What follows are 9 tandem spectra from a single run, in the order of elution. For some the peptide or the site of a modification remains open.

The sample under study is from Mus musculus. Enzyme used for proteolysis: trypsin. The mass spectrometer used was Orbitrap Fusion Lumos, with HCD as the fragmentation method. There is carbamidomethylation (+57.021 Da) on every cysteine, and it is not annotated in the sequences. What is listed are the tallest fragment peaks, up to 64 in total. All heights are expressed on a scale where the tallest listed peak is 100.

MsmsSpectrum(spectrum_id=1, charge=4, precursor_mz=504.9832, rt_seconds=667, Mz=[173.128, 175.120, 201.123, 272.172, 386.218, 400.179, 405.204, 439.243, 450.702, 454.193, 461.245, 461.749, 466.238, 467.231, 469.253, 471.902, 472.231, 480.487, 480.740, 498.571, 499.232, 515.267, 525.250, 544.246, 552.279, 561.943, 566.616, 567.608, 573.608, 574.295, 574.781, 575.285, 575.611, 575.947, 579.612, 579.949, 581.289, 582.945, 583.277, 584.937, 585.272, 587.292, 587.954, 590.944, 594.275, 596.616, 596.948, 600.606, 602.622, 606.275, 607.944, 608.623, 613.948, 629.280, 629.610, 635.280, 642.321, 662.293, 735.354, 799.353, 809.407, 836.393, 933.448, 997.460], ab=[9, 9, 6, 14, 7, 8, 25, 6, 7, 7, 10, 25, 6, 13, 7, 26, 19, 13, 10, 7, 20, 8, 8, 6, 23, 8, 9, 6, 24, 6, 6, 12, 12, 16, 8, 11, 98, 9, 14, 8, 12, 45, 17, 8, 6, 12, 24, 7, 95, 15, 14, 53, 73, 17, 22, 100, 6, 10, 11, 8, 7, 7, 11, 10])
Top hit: ISENPRRS[Phospho]PTHEM[Oxidation]NPR [probable] / IS[Phospho]ENPRRSPTHEM[Oxidation]NPR [unlikely]
The fragments leave the site open.
Ion assignments for the first candidate: y15^3 at 635.280, b8-H3PO4^2 at 461.749, y8^2 at 499.232, y14^3 at 606.275, y2 at 272.172, y8-CH4SO^2 at 467.231, parent-H3PO4^4 at 480.487, y6-CH4SO at 735.354, parent-H3PO4^4 M+1 at 480.740, y5 at 662.293, y8 at 997.460, y1 at 175.120, a2 at 173.128, y6 at 799.353, y12^3 at 525.250, y6^2 at 400.179, y3 at 386.218, y4-CH4SO at 469.253, y7^2 at 450.702, b2 at 201.123

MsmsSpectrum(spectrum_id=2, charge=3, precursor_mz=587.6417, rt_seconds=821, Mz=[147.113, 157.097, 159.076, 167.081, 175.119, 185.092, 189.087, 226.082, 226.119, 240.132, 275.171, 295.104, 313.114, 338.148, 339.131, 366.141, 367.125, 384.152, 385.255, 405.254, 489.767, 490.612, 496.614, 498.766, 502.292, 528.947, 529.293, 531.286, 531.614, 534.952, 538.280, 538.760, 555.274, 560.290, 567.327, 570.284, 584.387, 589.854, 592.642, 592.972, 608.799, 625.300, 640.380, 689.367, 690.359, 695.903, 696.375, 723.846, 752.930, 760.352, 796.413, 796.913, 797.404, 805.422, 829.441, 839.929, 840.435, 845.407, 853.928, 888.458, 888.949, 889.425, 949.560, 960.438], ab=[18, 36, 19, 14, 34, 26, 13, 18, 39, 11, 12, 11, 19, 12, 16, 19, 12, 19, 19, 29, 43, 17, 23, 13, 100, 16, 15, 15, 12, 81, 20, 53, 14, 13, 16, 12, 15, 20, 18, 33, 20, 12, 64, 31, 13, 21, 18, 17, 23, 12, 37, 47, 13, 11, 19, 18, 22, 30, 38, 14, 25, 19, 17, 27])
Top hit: ASPQTTKAS[Phospho]PQAKPLR [probable]
Ion assignments: y14^3 at 534.952, y12-H3PO4^2 at 640.380, y1 at 175.119, y12^2 at 689.367, y7^2 at 405.254, y14-H3PO4^2 at 752.930, y11-H3PO4^2 at 589.854, b2 at 159.076, y3 at 385.255, y9-H3PO4 at 949.560, y5 at 584.387

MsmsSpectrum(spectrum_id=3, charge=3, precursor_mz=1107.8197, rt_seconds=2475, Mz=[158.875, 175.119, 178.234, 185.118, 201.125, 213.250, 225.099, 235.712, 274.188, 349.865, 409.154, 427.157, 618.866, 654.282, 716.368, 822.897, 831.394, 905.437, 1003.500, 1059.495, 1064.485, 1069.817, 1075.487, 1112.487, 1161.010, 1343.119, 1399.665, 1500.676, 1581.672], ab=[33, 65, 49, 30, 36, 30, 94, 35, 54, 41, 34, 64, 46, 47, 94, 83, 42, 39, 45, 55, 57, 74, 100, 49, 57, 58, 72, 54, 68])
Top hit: HSSDINHLVTQGRES[Phospho]PEGSYTDDANQEVR [possible] / HSSDINHLVTQGRESPEGS[Phospho]YTDDANQEVR [unlikely] / HSSDINHLVTQGRESPEGSYT[Phospho]DDANQEVR [unlikely] / HSSDINHLVT[Phospho]QGRESPEGSYTDDANQEVR [unlikely]
The fragments leave the site open.
Ion assignments for the first candidate: b2 at 225.099, y6 at 716.368, y1 at 175.119, b4 at 427.157, y2 at 274.188, b6 at 654.282, b9 at 1003.500, y7 at 831.394, b4-H2O at 409.154

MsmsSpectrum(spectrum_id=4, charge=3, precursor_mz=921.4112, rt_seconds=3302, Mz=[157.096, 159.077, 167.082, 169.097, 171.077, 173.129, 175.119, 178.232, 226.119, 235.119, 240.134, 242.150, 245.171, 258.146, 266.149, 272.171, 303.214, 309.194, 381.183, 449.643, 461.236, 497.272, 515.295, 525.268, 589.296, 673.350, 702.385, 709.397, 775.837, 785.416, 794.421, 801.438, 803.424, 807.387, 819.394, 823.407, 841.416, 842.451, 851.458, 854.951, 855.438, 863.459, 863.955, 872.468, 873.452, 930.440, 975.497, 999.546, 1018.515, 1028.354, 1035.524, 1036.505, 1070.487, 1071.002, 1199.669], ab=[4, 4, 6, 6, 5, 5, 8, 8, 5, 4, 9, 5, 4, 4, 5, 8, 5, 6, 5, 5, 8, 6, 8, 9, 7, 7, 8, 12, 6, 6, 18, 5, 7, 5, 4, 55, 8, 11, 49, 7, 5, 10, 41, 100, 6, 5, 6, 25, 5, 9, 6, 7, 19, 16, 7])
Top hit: S[Phospho]TASPVPCEEQCHSLPTVLQGQEK [possible] / STAS[Phospho]PVPCEEQCHSLPTVLQGQEK [possible] / ST[Phospho]ASPVPCEEQCHSLPTVLQGQEK [unlikely]
The fragments leave the site open.
Ion assignments for the first candidate: y9 at 999.546, y18^2 at 1070.487, b6-H3PO4 at 525.268, y4 at 461.236, y6 at 702.385, y11 at 1199.669, y5 at 589.296, b2-H3PO4 at 171.077, y7 at 801.438, y2-H2O at 258.146

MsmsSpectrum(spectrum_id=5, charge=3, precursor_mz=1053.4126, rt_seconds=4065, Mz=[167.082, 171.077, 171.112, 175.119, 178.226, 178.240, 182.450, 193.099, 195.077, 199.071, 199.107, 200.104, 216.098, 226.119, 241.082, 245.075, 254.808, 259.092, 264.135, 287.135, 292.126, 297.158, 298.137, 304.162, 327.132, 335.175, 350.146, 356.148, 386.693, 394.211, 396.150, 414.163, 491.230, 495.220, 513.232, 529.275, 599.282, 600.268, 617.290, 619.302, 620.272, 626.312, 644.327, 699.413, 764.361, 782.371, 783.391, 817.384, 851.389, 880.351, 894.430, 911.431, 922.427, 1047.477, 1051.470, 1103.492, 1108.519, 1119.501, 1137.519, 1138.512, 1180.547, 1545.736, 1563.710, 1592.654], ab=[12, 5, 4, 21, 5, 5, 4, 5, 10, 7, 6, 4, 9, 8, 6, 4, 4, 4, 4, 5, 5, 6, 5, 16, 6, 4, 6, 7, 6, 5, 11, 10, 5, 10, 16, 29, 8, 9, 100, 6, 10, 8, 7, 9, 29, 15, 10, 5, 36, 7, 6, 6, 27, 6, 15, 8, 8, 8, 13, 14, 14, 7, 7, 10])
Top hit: ESQSVLIADGDGS[Phospho]EVS[Phospho]DEEEASFPSEER [likely] / ESQS[Phospho]VLIADGDGSEVS[Phospho]DEEEASFPSEER [unlikely]
The fragments leave the site open.
Ion assignments for the first candidate: y5 at 617.290, y7 at 851.389, y6 at 764.361, y8 at 922.427, y1 at 175.119, y2 at 304.162, b5-H2O at 513.232, y9 at 1051.470, b4-H2O at 414.163, y5-NH3 at 600.268, SQ internal at 216.098, b6-H2O at 626.312, y5-H2O at 599.282, b6 at 644.327, b2-H2O at 199.071, EE-H2O internal at 241.082, b3-H2O at 327.132, y2-NH3 at 287.135, DE internal at 245.075, EE internal at 259.092

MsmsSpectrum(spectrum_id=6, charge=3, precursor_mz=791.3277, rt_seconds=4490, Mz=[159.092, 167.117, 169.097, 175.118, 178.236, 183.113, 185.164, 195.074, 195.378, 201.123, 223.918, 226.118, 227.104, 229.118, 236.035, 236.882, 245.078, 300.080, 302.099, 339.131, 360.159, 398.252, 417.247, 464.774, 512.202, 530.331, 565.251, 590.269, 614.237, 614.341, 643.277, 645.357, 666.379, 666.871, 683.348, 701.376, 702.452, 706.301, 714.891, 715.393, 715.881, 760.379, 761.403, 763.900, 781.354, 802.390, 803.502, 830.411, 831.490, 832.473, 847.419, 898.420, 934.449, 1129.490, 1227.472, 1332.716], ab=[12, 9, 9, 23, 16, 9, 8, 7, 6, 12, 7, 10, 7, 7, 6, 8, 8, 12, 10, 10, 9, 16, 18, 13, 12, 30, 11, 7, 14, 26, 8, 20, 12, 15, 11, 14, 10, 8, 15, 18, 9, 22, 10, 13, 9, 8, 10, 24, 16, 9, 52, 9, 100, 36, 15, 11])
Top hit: RQLS[Phospho]FSEDS[Phospho]DLSSDDILER [probable]
Ion assignments: y8 at 934.449, y7 at 847.419, y4 at 530.331, b5-H3PO4 at 614.341, b7-H3PO4 at 830.411, y1 at 175.118, y6 at 760.379, y5 at 645.357, y3 at 417.247, b3 at 398.252, b10-H3PO4 at 1227.472, b10-H3PO4^2 at 614.237, b6-H3PO4 at 701.376, LS internal at 201.123, b4 at 565.251, LS-H2O internal at 183.113, ED internal at 245.078, DL internal at 229.118

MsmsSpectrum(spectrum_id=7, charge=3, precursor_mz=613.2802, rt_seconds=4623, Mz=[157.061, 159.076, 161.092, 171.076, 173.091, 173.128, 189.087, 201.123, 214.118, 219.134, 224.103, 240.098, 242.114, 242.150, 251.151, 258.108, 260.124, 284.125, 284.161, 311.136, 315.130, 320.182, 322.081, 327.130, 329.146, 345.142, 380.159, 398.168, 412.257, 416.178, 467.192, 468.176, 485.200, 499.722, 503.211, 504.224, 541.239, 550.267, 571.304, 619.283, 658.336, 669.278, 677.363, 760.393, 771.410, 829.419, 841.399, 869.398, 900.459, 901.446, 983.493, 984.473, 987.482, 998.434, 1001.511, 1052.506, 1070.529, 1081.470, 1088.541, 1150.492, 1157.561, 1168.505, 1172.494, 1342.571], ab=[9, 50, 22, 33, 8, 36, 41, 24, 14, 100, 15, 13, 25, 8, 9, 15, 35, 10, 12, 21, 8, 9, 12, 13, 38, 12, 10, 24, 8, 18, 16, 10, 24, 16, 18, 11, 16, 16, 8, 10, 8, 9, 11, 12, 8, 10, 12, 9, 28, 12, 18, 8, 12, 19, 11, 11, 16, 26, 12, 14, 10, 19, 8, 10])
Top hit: SATSSSPGS[Phospho]PIHSLETSL [unlikely] / SATSSSPGSPIHS[Phospho]LETSL [unlikely] / SATSSSPGSPLHS[Phospho]LETSL [unlikely]
Ion assignments for the first candidate: y2 at 219.134, b2 at 159.076, b4-H2O at 329.146, b3 at 260.124, b3-H2O at 242.114, y2-H2O at 201.123, b6-H2O at 503.211, b5-H2O at 416.178, PGS[Phospho] internal at 322.081, PIHSLE internal at 677.363, y3 at 320.182, PGS[Phospho]PIH internal at 669.278

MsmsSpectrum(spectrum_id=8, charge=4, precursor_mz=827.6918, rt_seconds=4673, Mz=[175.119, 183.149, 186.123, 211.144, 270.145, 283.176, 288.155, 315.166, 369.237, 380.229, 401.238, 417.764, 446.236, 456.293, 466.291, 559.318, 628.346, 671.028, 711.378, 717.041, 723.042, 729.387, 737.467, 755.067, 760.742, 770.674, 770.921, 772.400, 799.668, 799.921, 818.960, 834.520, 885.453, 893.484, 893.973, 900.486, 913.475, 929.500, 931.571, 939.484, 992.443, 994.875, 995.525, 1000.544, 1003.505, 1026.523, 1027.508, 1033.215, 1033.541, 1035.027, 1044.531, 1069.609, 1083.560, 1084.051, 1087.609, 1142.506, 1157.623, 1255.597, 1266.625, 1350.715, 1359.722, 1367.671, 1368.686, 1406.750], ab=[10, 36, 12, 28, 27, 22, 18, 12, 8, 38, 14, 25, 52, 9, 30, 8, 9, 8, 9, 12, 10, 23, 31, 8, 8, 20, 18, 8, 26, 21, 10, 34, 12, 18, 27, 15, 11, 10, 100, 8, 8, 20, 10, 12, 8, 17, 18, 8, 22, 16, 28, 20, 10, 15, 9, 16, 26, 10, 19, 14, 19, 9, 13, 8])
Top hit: LPPGKPGVGDVSRPFS[Phospho]PPIHSSSPPPIAPLAR [unlikely] / LPPGKPGVGDVSRPFSPPIHSSS[Phospho]PPPIAPLAR [unlikely] / LPPGKPGVGDVSRPFSPPIHSS[Phospho]SPPPIAPLAR [unlikely] / LPPGKPGVGDVSRPFSPPIHS[Phospho]SSPPPIAPLAR [unlikely]
The fragments leave the site open.
Ion assignments for the first candidate: y9 at 931.571, PPGK internal at 380.229, a2 at 183.149, y8 at 834.520, y7 at 737.467, y9^2 at 466.291, b2 at 211.144, y8^2 at 417.764, PGK internal at 283.176, y30^3 M+1 at 1033.541, b10-H2O at 900.486, b11-NH3 at 1000.544, y16^2 at 818.960, y1 at 175.119, y4 at 456.293, y30^3 at 1033.215, y7^2 at 369.237

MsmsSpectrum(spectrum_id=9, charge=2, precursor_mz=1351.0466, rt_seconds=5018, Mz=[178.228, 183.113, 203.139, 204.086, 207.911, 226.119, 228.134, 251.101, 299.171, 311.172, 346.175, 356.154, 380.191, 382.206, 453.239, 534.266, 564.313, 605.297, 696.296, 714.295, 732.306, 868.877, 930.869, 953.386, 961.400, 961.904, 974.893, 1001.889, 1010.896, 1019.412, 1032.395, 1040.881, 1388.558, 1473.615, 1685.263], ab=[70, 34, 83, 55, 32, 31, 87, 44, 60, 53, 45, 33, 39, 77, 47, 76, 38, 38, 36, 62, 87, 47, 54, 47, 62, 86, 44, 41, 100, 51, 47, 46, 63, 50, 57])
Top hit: DKEETEGNESS[Phospho]EATS[Phospho]PVNAIYSLA [unlikely] / DKEETEGNES[Phospho]SEATS[Phospho]PVNAIYSLA [unlikely] / DKEETEGNESSEAT[Phospho]S[Phospho]PVNAIYSLA [unlikely]
The fragments leave the site open.
Ion assignments for the first candidate: b6 at 732.306, y2 at 203.139, PVNA internal at 382.206, b13-H3PO4 at 1388.558, b6-H2O at 714.295, NAI internal at 299.171, PVN internal at 311.172, b19-H3PO4^2 at 1019.412, b9 at 1032.395, y4 at 453.239, b2-H2O at 226.119